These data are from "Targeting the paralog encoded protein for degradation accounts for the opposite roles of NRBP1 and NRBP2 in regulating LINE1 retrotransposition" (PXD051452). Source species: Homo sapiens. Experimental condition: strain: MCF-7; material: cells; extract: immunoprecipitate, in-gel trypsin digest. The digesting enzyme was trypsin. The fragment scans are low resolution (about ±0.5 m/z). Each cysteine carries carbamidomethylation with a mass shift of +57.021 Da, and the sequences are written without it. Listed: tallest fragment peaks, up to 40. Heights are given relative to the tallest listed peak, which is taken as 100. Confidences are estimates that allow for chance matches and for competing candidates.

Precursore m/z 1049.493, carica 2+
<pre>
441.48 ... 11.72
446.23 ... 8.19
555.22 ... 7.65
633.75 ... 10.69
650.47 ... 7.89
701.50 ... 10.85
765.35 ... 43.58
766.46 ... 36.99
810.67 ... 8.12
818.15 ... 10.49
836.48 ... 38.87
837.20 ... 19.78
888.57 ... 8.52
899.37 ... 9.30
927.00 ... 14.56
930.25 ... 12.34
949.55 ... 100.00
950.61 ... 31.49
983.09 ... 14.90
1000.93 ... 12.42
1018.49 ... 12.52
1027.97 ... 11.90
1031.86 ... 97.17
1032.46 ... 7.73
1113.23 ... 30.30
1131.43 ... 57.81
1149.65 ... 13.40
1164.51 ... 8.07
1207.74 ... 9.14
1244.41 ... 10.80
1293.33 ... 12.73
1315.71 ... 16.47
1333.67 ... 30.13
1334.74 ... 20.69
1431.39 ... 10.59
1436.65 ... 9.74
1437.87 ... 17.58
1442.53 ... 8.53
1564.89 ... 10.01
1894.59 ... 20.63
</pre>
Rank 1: [Acetyl]-FSWAQGTDTILADEM[Oxidation]GLGK
Posterior probability: 0.35
Other contenders: nothing close
Observed mass: 2096.971 Da
Peak assignments: y6+ 650.47 | y7+ 765.35 | y8+ 836.48 | y9+ 949.55 | y14+ 1436.65 | y15+ 1564.89 | b10+ 1149.65 | b12+ 1333.67 | b3-NH3+ 446.23 | b6-H2O+ 701.50 | b9-H2O+ 1018.49 | b10-H2O+ 1131.43 | b12-H2O+ 1315.71 | y9+ isotope 950.61 | b12+ isotope 1334.74